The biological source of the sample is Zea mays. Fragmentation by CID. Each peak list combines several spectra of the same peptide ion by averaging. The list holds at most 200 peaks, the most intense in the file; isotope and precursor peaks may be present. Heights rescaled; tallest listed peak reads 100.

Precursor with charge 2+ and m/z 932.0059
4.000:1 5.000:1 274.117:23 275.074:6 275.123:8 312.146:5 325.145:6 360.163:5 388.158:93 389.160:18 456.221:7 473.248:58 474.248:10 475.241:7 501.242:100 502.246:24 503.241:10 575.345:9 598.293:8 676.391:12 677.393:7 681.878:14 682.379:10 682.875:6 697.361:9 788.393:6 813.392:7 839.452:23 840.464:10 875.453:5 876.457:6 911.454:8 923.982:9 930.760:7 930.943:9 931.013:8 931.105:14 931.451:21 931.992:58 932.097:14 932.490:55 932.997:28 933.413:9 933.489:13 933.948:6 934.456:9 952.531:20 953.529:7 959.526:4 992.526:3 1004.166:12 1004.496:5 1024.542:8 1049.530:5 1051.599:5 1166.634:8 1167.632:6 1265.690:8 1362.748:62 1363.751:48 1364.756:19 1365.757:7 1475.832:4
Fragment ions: 575.35 y5, 676.39 y6, 839.45 y7, 952.53 y8, 1051.60 y9, 1166.63 y10, 1265.69 y11, 1362.75 y12, 681.88 y12(2+), 1475.83 y13, 875.45 y15(2+), 274.12 b2, 388.16 b3, 501.24 b4, 598.29 b5, 697.36 b6, 911.45 b8, 1024.54 b9, 360.16 a3, 473.25 a4, 931.99 precursor(2+), 275.07 int(C[Carbamidomethyl]N), 312.15 int(PVD), 275.12 b2 M+1, 389.16 b3 M+1, 474.25 a4 M+1, 502.25 b4 M+1, 503.24 b4 M+2, 677.39 y6 M+1, 682.38 y12(2+) M+1, 682.88 y12(2+) M+2, 840.46 y7 M+1, 932.49 precursor(2+) M+1, 933.00 precursor(2+) M+2, 933.49 precursor(2+) M+3, 953.53 y8 M+1, 1167.63 y10 M+1, 1363.75 y12 M+1, 1364.76 y12 M+2, 1365.76 y12 M+3
Matches:
#1 IC[Carbamidomethyl]NIPVDVIYTSSLIR | 99%
PTMs: carbamidomethylation on C2; Backbone bonds with an ion: 11 of 15